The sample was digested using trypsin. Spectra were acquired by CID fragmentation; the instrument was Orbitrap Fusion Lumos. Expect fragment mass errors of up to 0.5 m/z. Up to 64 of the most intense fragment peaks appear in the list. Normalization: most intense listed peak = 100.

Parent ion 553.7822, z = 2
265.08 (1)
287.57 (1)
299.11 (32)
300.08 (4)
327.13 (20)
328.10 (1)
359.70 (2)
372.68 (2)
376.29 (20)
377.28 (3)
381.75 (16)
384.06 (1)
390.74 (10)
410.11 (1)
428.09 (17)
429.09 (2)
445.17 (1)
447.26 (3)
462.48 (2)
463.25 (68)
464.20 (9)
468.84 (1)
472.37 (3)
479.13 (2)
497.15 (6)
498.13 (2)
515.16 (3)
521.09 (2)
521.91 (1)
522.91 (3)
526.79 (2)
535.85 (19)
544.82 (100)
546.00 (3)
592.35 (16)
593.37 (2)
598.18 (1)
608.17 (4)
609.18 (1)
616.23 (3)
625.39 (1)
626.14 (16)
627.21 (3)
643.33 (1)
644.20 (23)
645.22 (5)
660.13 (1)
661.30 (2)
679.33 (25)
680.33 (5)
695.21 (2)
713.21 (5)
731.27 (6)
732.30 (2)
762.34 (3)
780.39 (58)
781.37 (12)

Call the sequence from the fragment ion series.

A neutral mass of 1105.550 Da follows from the precursor at m/z 553.7822 with charge 2+.

y series, C-terminal end first, starting from the mass of water plus a proton (19.018):
y1 376.29: +357.27 = K(+229.16)
y2 463.25: +86.96 = S
y3 592.35: +129.10 = E
y4 679.33: +86.98 = S
y5 780.39: +101.06 = T
Remaining mass between the last y ion and MH+: 326.17 = a mass that would fit Y + Y

b ladder (N-terminus first), start = proton (1.007):
b2 327.13: +326.12 = a mass that would fit Y + Y
b3 428.09: +100.96 = T
b4 515.16: +87.07 = S
b5 644.20: +129.04 = E
b6 731.27: +87.07 = S
MH+ less water exceeds the last b ion by 357.28, corresponding to K(+229.16)

Combined: [326.12 Da]TSESK[TMT6plex]. These steps give only the mass of each gap.

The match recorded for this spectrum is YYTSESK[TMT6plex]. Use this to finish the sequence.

- YY: calculated 326.127, observed 326.12
Peptide mass: 1105.549 Da (calculated).

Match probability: 0.99
Fragment ions: 544.82: precursor-H2O^2+ | 463.25: y2 | 780.39: y5 | 299.11: a2 | 679.33: y4 | 644.20: b5 | 376.29: y1 | 327.13: b2 | 428.09: b3 | 626.14: b5-H2O | 592.35: y3 | 381.75: y5-H2O^2+ | 781.37: y5 iso1 | 390.74: y5^2+ | 464.20: y2 iso1 | 731.27: b6 | 497.15: b4-H2O | 713.21: b6-H2O | 680.33: y4 iso1 | 645.22: b5 iso1 | 616.23: a5 | 377.28: y1 iso1 | 762.34: y5-H2O | 515.16: b4 | 472.37: y6^2+ | 429.09: b3 iso1 | 593.37: y3 iso1 | 498.13: b4-H2O iso1 | 732.30: b6 iso1